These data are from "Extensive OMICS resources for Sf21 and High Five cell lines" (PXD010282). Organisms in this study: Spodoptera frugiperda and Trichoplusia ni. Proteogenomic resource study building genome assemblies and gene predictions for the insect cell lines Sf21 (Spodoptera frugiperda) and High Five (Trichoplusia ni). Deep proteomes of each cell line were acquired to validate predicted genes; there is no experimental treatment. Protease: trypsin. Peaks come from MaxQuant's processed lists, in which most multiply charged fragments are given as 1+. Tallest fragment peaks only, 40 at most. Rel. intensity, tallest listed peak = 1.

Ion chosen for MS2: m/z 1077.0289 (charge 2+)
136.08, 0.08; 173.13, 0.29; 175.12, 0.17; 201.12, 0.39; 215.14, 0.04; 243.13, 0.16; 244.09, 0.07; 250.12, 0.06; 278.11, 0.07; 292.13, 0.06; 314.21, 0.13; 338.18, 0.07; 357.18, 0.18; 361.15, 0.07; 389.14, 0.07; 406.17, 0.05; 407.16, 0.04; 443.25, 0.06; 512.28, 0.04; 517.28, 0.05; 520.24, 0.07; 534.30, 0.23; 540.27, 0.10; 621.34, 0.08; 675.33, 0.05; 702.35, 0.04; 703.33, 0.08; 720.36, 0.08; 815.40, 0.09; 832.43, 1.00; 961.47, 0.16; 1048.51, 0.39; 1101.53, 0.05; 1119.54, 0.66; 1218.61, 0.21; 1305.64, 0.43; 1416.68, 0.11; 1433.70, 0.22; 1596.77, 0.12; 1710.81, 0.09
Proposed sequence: TVLENYQSVASEPNSPVYR
Posterior probability: 99%
Precursor mass error: -0.2 ppm
Fragment ions:
- 136.08: immonium Y
- 173.13: a2
- 175.12: y1
- 201.12: b2
- 215.14: LE-CO internal
- 243.13: LE internal
- 244.09: EN internal
- 250.12: NY-CO internal
- 278.11: NY internal
- 292.13: YQ internal
- 314.21: b3
- 338.18: y2
- 357.18: LEN internal
- 389.14: ENY-H2O internal
- 406.17: NYQ internal
- 407.16: ENY internal
- 443.25: b4
- 517.28: y4-NH3
- 520.24: LENY internal
- 534.30: y4
- 540.27: b5-NH3
- 621.34: y5
- 702.35: b6-H2O
- 703.33: b6-NH3
- 720.36: b6
- 815.40: y7-NH3
- 832.43: y7
- 961.47: y8
- 1048.51: y9
- 1101.53: y10-H2O
- 1119.54: y10
- 1218.61: y11
- 1305.64: y12
- 1416.68: y13-NH3
- 1433.70: y13
- 1596.77: y14
- 1710.81: y15